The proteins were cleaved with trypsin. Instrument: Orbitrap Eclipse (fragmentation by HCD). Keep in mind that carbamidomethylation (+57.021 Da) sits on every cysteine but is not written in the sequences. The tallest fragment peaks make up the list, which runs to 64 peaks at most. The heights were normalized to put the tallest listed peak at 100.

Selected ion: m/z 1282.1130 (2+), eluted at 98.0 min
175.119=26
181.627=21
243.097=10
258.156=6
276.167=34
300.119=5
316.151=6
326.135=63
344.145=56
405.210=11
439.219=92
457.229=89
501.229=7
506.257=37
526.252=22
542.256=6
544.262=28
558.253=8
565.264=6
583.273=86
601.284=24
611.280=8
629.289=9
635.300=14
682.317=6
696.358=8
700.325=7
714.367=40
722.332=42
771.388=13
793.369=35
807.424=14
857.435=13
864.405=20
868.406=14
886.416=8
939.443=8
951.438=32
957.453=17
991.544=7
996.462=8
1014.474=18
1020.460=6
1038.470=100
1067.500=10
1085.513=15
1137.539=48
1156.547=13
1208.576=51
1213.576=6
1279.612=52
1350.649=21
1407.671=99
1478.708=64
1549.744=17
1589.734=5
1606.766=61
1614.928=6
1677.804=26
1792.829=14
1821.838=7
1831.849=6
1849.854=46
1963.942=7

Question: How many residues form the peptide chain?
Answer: 28 residues long.

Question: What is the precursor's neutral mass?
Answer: With 1.00728 as the proton mass, (m/z − 1.00728) × 2 = 2562.211 Da.

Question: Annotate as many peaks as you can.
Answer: 175.119 y1; 243.097 b2; 258.156 y2-H2O; 276.167 y2; 316.151 a3; 326.135 b3-H2O; 344.145 b3; 405.210 y3; 439.219 b4-H2O; 457.229 b4; 506.257 y4; 526.252 b5-H2O; 544.262 b5; 583.273 b6-H2O; 601.284 b6; 635.300 y5; 696.358 b7-H2O; 714.367 b7; 722.332 y6; 771.388 b8; 793.369 y7; 864.405 y8; 868.406 b9-H2O; 886.416 b9; 939.443 b10-H2O; 951.438 y9; 957.453 b10; 996.462 b11-H2O; 1014.474 b11; 1020.460 y10-H2O; 1038.470 y10; 1067.500 b12-H2O; 1085.513 b12; 1137.539 y11; 1156.547 b13; 1208.576 y12; 1213.576 b14; 1279.612 y13; 1350.649 y14; 1407.671 y15; 1478.708 y16; 1549.744 y17; 1589.734 y18-NH3; 1606.766 y18; 1677.804 y19; 1792.829 y20; 1831.849 y21-H2O; 1849.854 y21

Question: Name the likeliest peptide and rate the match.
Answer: (ac)-AETLSGLGDAGAAGAAAVSSAASETETR (confident)